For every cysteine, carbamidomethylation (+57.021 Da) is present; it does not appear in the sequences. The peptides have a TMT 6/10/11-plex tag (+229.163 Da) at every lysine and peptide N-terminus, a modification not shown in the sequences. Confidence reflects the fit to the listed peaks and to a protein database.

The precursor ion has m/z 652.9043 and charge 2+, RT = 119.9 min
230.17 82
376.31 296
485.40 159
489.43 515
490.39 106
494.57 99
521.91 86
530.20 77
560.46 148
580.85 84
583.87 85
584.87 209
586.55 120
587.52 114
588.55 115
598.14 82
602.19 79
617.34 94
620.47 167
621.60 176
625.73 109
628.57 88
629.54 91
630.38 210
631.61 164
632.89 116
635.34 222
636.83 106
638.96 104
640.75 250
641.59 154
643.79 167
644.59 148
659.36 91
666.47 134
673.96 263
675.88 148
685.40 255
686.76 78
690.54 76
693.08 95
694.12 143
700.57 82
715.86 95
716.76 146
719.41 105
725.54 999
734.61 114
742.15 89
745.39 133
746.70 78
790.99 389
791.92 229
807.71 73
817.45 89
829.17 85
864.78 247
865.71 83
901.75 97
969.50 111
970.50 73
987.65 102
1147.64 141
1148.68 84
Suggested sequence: DIQVMLK
Confidence: 65%
Could also be: DLQVMLK (25%)
Leucine and isoleucine cannot be told apart here.
Observed mass: 1303.794 Da
Fragment ions (top candidate):
- 489.43: y2
- 376.31: y1
- 685.40: b4
- 620.47: y3
- 643.79: parent-H2O(2+)
- 586.55: b3
- 490.39: y2 13C
- 719.41: y4

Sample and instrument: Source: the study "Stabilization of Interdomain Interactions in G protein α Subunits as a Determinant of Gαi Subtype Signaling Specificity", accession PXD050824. Biological source: Homo sapiens. Digest: trypsin. Instrument = Orbitrap Fusion; fragmentation = CID. Low-resolution MS/MS; allow 0.5 m/z on fragment masses.